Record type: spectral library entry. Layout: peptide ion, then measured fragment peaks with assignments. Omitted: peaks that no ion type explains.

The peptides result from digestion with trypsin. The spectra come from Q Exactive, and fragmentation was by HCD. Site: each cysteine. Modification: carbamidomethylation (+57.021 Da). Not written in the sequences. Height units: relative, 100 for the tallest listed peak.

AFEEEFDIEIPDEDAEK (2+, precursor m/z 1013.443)
1) 147.112=3 (y1)
2) 191.117=22 (a2)
3) 201.122=7 (internal-DI-CO)
4) 213.086=3 (internal-PD)
5) 219.112=20 (b2)
6) 229.117=8 (internal-DI)
7) 241.080=8 (internal-EE-H2O)
8) 258.143=3 (y2-H2O)
9) 259.091=17 (internal-EE)
10) 277.119=7 (internal-FE)
11) 347.190=4 (y3)
12) 348.154=10 (b3)
13) 406.160=9 (internal-FEE)
14) 449.202=4 (a4)
15) 457.154=9 (internal-PDED)
16) 462.217=8 (y4)
17) 477.198=11 (b4)
18) 528.195=3 (internal-PDEDA)
19) 588.224=3 (b5-H2O)
20) 591.256=17 (y5)
21) 606.238=9 (b5)
22) 657.235=11 (internal-PDEDAE)
23) 706.282=3 (y6)
24) 753.311=5 (b6)
25) 803.339=100 (y7)
26) 868.331=7 (b7)
27) 916.422=26 (y8)
28) 1027.448=7 (y9-H2O)
29) 1045.462=24 (y9)
30) 1110.456=4 (b9)
31) 1158.542=14 (y10)
32) 1273.577=10 (y11)
33) 1274.581=13 (y11+i)
34) 1420.645=11 (y12)
Estimated confidence: 99%

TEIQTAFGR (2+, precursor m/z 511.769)
1) 74.061=11 (a1)
2) 84.045=9 (Imm-E-H2O)
3) 86.097=57 (Imm-L/I)
4) 101.071=8 (Imm-Q)
5) 102.055=2 (Imm-E)
6) 120.081=17 (Imm-F)
7) 158.092=2 (y1-NH3)
8) 175.119=12 (y1)
9) 203.103=58 (a2)
10) 213.086=3 (b2-H2O)
11) 215.114=2 (y2-NH3)
12) 231.097=100 (b2)
13) 232.140=8 (y2)
14) 242.150=15 (internal-IQ)
15) 344.184=2 (b3)
16) 379.210=12 (y3)
17) 450.244=18 (y4)
18) 551.294=50 (y5)
19) 661.341=8 (y6-H2O)
20) 662.326=11 (y6-NH3)
21) 679.349=31 (y6)
22) 792.437=27 (y7)
23) 921.485=3 (y8)
Estimated confidence: 99%